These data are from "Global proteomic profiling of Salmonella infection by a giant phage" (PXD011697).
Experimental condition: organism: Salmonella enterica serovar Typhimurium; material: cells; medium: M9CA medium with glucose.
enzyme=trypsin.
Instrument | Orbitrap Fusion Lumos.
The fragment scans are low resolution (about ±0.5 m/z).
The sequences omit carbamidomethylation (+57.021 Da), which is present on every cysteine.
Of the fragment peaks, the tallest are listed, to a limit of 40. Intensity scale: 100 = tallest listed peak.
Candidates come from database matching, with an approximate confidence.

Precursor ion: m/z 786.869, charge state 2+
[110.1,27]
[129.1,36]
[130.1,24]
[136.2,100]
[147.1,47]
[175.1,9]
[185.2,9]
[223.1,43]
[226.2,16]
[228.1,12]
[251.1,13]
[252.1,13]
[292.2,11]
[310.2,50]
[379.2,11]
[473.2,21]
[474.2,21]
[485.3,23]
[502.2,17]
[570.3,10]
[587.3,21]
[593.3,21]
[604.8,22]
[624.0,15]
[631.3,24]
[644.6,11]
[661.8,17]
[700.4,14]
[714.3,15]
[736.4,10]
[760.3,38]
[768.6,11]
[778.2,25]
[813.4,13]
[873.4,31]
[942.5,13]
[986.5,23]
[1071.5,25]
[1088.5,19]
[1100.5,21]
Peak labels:
Imm-H: 110.1
y1-H2O: 129.1
Imm-Y: 136.2
y1: 147.1
a2: 223.1
b2: 251.1
y2-H2O: 292.2
y2: 310.2
y3: 473.2
a4: 474.2
b4: 502.2
y4-NH3: 570.3
y4: 587.3
y9++: 604.8
b5: 631.3
y10++: 661.8
y5: 700.4
b6: 760.3
y6: 813.4
b7: 873.4
y7: 942.5
b8: 986.5
y8: 1071.5
b9: 1100.5
Best candidate: SYNHEEILNYYK
Reliability: confident, 99%
Could also be: none
Molecular formula: C72H101N17O23
Share of listed intensity explained: 73%
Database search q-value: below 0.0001
Precursor neutral mass: 1571.723 Da